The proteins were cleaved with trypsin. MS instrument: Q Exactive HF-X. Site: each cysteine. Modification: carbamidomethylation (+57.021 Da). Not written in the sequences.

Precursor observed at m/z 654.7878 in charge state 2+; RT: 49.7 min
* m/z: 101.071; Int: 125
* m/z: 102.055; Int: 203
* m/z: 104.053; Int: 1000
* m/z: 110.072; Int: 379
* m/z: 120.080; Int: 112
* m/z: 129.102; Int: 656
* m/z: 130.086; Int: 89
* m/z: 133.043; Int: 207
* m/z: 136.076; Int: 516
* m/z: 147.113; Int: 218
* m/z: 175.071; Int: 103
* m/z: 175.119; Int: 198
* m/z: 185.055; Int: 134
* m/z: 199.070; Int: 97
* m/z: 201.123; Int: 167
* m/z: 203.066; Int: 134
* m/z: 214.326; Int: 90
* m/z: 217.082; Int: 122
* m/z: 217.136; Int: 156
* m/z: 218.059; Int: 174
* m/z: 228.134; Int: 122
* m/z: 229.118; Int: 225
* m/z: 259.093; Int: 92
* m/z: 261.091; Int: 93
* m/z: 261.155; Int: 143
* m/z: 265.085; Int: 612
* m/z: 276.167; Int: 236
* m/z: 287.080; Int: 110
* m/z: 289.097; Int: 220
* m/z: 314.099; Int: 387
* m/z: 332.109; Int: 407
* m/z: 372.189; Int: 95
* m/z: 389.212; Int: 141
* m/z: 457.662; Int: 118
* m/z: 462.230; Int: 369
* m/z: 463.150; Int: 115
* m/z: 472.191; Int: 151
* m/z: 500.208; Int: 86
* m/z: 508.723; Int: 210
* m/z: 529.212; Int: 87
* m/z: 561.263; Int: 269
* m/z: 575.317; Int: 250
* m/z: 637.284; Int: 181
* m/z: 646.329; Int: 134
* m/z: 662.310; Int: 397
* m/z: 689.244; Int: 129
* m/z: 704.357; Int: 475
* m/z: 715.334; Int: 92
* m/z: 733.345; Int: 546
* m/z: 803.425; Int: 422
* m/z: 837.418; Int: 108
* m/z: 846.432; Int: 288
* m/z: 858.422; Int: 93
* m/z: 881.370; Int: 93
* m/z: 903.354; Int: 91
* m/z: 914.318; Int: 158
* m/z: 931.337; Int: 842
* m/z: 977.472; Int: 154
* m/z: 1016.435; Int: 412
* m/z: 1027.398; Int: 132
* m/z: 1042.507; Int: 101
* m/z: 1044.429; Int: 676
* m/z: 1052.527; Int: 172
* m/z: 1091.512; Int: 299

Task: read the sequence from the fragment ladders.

For precursor m/z 654.7878 and charge 2+: neutral mass 1307.561 Da.

y ladder (C-terminus first), start = water + proton (19.018):
y1 147.113: +128.095 = K
y 261.155: +114.042 = perhaps N, or G + G
y 389.212: +128.057 = Q
y 561.263: +172.051 = a gap that could be D + G
y 662.310: +101.047 = T
y 733.345: +71.035 = A
y 846.432: +113.087 = L/I
y 977.472: +131.040 = M
From the end of the y ladder to the whole peptide (MH+): 331.10 = a gap that this step does not resolve

b series, N-terminal residue first, counted from a proton (1.007):
b2 203.066: +202.059 = a gap that could be A + M, or D + S
b3 332.109: +129.043 = E
b4 463.150: +131.041 = M

Combined: [202.059]EMLAT[172.051]Q[114.042]K. These steps give only the mass of each gap. L = Leu or Ile.

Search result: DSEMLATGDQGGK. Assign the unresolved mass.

DS accounts for the 202.059 gap (calc. 202.059).
GD accounts for the 172.051 gap (calc. 172.048).
GG accounts for the 114.042 gap (calc. 114.043).
Whole peptide: calculated 1307.566 Da, measured 1307.561.

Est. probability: 99%
Assignments: 101.071 (Imm-Q), 102.055 (Imm-E), 104.053 (Imm-M), 129.102 (y1-H2O), 130.086 (y1-NH3), 147.113 (y1), 175.071 (a2), 185.055 (b2-H2O), 203.066 (b2), 261.155 (y3), 314.099 (b3-H2O), 332.109 (b3), 372.189 (y4-NH3), 389.212 (y4), 463.150 (b4), 561.263 (y6), 662.310 (y7), 715.334 (y8-H2O), 733.345 (y8), 846.432 (y9), 977.472 (y10)